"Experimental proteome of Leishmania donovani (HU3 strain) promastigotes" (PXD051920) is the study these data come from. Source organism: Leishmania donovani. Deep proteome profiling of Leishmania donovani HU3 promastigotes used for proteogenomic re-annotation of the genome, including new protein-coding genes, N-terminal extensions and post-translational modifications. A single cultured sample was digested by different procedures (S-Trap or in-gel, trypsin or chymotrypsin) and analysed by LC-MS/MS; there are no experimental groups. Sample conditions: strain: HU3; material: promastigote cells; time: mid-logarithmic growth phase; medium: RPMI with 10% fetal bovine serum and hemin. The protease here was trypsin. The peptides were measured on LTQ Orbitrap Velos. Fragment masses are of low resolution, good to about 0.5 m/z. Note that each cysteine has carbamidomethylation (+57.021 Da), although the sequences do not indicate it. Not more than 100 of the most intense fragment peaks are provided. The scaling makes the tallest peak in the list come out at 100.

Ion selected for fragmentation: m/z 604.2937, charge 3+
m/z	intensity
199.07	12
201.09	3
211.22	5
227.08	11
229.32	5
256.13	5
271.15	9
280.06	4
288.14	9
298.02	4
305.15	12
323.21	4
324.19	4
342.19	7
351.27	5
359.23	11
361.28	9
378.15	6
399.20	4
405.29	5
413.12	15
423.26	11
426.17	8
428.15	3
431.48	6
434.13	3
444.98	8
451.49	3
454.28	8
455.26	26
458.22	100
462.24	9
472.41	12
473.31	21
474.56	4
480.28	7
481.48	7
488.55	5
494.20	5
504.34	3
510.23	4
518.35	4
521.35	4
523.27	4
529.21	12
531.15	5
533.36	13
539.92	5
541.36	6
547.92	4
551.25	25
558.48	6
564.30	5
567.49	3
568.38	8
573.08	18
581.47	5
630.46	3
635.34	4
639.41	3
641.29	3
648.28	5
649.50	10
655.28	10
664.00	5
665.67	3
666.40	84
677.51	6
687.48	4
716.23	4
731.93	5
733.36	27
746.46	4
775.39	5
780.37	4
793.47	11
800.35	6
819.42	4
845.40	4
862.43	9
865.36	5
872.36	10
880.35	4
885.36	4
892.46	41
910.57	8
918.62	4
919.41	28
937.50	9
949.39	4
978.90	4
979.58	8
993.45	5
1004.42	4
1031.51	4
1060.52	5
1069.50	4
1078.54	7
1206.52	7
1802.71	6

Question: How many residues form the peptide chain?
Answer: It has 15 residues.

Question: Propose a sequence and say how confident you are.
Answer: HALTQDPEGEQFPWR - very high, 99%

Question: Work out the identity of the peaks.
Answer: 305.15 b3-NH3+, 361.28 y2+, 405.29 b4-H2O+, 423.26 b4+, 458.22 y3+, 523.27 a5+, 533.36 b5-H2O+, 539.92 b10++, 551.25 b5+, 573.08 y9++, 648.28 b6-H2O+, 666.40 b6+, 677.51 b12++, 733.36 y5+, 845.40 y6-NH3+, 862.43 y6+, 892.46 b8+, 919.41 y7+, 949.39 b9+, 1031.51 y8-NH3+, 1060.52 b10-H2O+, 1078.54 b10+, 1206.52 b11+